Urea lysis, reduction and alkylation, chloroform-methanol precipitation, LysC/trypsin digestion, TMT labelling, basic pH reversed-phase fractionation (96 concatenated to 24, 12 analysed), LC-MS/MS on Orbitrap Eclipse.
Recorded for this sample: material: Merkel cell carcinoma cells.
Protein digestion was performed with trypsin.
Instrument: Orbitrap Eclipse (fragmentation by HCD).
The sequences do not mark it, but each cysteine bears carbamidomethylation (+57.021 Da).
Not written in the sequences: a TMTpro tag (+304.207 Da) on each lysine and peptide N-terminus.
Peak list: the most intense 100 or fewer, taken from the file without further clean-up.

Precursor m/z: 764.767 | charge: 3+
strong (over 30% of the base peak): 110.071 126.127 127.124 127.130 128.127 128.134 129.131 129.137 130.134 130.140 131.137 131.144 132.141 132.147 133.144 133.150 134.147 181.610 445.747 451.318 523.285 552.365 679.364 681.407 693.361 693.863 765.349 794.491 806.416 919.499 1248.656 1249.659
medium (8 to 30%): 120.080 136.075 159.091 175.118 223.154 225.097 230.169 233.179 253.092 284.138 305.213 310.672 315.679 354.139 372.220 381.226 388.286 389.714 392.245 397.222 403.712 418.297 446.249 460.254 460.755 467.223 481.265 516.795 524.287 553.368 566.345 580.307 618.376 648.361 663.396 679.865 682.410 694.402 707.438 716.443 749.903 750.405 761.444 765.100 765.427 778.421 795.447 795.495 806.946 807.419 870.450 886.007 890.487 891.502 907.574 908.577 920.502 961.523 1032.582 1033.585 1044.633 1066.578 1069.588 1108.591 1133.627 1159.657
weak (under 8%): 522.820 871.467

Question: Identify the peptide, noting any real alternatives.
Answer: SMPWILTDHILETK (99%)

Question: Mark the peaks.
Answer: 794.491 y4, 806.416 b4, 523.285 b2, 451.318 y1, 134.147 tag reporter, 131.144 tag reporter, 1248.656 b8, 110.071 imm(H), 128.127 tag reporter, 133.144 tag reporter, 919.499 b5, 552.365 y2, 681.407 y3, 132.147 tag reporter, 127.130 tag reporter, 130.134 tag reporter, 126.127 tag reporter, 129.131 tag reporter, 132.141 tag reporter, 130.140 tag reporter, 133.150 tag reporter, 128.134 tag reporter, 693.361 b9(2+), 127.124 tag reporter, 129.137 tag reporter, 693.863 b9(2+) 13C, 131.137 tag reporter, 1249.659 b8 13C, 392.245 b1, 1032.582 b6, 795.495 y4 13C, 807.419 b4 13C, 305.213 tag ion, 920.502 b5 13C, 907.574 y5, 284.138 internal PW, 778.421 a4, 225.097 internal DH-28, 1044.633 y6, 467.223 internal LTDH, 253.092 internal DH, 908.577 y5 13C, 1033.585 b6 13C, 354.139 internal TDH, 891.502 a5, 682.410 y3 13C, 750.405 b10(2+) 13C, 524.287 b2 13C, 749.903 b10(2+), 663.396 y3-18, 1133.627 b7, 1159.657 y7, 159.091 imm(W), 397.222 internal PWI, 553.368 y2 13C, 522.820 y6(2+)

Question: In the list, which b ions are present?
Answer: b1, b2, b4, b5, b6, b7, b8, b9 and b10.

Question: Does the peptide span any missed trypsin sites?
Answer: No, none.

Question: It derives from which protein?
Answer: Cytoplasmic FMR1-interacting protein 1 (CYFIP1, Q7L576), residues 643 to 656 (shared; other genes: 1).

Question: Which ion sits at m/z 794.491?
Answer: m/z 794.491 is labelled y4, which refers to the last 4 residues (LETK), charge 1+.